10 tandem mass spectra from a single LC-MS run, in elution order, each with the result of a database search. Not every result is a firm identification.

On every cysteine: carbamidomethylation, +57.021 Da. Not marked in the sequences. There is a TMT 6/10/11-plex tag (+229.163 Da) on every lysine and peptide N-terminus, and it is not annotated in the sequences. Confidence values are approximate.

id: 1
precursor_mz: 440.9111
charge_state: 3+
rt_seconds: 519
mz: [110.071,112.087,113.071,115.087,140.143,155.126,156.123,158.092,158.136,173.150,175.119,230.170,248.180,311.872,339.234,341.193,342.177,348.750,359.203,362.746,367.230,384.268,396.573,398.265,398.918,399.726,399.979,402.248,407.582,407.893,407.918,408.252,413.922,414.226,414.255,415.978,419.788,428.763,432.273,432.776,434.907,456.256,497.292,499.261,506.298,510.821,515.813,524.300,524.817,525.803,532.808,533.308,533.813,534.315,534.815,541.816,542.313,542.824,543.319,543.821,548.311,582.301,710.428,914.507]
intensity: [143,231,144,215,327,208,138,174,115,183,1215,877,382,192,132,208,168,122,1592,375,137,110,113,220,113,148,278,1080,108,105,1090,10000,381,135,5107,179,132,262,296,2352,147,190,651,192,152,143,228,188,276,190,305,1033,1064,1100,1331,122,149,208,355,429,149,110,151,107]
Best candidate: not identified

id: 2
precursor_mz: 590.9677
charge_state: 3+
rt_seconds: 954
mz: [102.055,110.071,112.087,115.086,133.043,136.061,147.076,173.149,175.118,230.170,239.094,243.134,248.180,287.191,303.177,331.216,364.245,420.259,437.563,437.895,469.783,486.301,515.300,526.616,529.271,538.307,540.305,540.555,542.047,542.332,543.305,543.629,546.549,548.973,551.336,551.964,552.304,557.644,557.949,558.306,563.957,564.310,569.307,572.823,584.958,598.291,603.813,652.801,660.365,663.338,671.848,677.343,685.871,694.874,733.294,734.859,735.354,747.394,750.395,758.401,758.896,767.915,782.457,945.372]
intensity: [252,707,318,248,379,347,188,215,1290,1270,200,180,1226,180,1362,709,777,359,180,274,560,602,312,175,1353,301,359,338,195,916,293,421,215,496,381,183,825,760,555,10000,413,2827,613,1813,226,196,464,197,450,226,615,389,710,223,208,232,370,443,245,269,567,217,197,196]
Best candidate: no reliable match

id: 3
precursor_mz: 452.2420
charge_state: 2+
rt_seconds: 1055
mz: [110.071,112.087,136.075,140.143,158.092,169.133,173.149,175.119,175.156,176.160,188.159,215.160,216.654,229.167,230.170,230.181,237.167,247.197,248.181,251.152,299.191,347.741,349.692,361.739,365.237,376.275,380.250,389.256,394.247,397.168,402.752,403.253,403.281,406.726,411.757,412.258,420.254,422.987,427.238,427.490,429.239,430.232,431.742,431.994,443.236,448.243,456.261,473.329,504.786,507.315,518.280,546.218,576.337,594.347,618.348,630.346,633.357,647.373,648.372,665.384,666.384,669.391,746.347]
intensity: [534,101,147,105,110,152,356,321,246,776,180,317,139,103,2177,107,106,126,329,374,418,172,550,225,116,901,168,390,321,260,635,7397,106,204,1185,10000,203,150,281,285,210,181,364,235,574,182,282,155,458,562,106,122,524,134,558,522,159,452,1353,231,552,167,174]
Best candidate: unassigned

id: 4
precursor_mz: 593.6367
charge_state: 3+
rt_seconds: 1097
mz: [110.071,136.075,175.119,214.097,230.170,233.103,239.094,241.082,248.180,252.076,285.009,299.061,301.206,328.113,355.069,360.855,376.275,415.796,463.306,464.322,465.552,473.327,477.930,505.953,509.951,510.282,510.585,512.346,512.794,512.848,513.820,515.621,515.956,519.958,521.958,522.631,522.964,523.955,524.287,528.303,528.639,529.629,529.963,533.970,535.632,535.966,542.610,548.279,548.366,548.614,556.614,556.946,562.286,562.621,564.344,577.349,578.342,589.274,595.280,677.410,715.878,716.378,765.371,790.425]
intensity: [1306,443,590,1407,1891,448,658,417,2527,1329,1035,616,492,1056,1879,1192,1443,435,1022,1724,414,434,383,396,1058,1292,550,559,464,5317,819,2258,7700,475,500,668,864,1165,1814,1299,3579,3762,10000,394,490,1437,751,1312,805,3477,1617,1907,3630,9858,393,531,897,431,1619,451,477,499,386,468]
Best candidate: no confident match

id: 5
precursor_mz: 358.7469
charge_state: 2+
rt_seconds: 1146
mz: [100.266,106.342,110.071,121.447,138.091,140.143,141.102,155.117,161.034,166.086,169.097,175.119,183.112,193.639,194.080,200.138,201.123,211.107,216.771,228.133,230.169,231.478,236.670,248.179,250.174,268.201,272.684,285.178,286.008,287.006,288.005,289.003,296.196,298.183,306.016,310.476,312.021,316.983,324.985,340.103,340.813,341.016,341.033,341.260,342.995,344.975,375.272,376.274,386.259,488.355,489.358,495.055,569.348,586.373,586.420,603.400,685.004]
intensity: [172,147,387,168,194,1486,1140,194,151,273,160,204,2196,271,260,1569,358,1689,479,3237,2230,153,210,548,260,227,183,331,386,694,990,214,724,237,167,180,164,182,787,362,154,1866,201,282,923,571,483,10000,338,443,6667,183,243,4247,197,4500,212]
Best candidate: none found

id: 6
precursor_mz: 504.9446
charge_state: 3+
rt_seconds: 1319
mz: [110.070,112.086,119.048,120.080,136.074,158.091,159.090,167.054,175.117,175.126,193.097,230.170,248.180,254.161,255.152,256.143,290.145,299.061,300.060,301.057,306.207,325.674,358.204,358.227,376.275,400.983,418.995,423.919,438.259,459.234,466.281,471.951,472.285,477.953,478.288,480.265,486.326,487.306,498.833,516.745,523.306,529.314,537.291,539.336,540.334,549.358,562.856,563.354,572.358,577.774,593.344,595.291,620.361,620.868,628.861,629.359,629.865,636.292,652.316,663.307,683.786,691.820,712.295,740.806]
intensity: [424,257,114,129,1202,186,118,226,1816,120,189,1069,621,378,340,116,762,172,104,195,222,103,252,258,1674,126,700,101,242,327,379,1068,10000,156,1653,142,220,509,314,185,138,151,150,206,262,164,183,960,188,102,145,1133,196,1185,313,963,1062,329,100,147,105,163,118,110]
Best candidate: QLS[Phospho]VKEDR, favoured, 80%
Identified fragments: precursor-98^3+ at 472.285, y1 at 175.117, b7-98^2+ at 620.868, intact tag at 230.170, b6-98^2+ at 563.354, y2 at 290.145, int KE at 487.306, b5-98^2+ at 498.833, b3-98 at 540.334, b1 at 358.227, Imm-R-17 at 112.086, y5^2+ at 438.259, y1-17 at 158.091, y7-98^2+ at 529.314

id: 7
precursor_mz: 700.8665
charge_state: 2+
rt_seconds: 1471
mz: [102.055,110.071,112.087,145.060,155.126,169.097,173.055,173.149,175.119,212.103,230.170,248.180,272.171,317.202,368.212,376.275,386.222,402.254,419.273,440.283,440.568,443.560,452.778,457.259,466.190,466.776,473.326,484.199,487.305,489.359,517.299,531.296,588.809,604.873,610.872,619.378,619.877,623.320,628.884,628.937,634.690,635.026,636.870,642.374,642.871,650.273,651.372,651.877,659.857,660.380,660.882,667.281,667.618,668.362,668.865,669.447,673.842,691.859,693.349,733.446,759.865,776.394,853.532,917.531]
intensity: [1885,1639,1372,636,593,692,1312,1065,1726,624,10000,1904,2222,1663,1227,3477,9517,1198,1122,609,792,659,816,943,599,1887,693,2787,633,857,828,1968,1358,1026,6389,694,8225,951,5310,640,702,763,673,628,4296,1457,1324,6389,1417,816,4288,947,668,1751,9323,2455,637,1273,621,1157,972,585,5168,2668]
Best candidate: no peptide assigned

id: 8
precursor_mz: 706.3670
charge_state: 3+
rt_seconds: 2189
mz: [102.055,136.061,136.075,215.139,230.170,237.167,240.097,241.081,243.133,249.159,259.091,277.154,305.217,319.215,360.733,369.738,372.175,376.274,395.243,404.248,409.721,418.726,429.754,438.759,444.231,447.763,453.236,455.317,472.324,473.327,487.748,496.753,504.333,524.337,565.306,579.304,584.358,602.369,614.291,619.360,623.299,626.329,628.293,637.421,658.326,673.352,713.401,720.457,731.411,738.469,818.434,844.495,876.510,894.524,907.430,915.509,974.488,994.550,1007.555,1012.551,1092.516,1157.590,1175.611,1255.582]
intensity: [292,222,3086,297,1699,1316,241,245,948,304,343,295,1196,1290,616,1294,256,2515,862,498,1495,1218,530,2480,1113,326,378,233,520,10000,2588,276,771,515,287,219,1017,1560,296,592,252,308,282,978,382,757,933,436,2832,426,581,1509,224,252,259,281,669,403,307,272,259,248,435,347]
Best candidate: LLAGS[Phospho]PGSDS[Phospho]PLTKR, outside chance, 25%; or LLAGS[Phospho]PGSDSPLT[Phospho]KR, outside chance, 10%
The peaks do not settle the modification site.
Identified fragments (top candidate): intact tag at 230.170, b8-18 at 974.488, y9-18^2+ at 626.329, b8-98 at 894.524

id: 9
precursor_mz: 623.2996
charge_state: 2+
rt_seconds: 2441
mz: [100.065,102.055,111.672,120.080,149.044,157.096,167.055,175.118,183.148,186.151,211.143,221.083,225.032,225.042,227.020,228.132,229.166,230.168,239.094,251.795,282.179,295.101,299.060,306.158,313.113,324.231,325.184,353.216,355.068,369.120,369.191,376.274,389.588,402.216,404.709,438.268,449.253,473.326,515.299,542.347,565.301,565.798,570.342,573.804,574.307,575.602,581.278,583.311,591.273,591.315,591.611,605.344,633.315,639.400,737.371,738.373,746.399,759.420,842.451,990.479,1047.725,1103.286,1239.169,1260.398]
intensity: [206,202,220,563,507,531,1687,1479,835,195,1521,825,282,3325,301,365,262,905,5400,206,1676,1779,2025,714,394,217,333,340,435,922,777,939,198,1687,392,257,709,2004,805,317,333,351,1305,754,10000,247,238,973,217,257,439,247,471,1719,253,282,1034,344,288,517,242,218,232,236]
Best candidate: GDLPFT[Phospho]MR, favoured, 80%
Identified fragments: precursor-98^2+ at 574.307, b2 at 402.216, y1 at 175.118, y6-98 at 746.399, intact tag at 230.168, b3 at 515.299, y2 at 306.158, Imm-F at 120.080, y5-98 at 633.315, b5 at 759.420, b6-98 at 842.451

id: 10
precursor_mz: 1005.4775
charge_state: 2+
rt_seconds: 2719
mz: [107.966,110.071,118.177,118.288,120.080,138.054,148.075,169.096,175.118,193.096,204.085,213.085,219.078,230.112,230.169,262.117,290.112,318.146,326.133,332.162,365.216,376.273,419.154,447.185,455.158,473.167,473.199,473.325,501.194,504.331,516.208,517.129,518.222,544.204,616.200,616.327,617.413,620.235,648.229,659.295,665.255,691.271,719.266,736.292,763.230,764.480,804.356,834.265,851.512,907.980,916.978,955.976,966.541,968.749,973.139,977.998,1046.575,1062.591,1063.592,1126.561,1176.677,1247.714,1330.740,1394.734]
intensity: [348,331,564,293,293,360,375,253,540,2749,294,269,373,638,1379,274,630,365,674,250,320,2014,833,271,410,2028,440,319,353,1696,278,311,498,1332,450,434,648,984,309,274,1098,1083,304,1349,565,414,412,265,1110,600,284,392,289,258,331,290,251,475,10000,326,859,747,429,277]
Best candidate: no confident match

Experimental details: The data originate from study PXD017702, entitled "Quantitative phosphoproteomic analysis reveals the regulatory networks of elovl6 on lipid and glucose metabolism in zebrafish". The sample was prepared from Danio rerio. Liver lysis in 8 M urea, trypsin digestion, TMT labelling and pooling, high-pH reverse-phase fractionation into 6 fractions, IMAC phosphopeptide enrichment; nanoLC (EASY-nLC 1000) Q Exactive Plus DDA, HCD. The sample: material: liver; extract: IMAC phosphopeptide enrichment; tmt mix: wild type and elovl6 knockout livers. The protein sample was treated with trypsin for digestion. Tandem mass spectra were obtained on Q Exactive Plus by means of HCD fragmentation.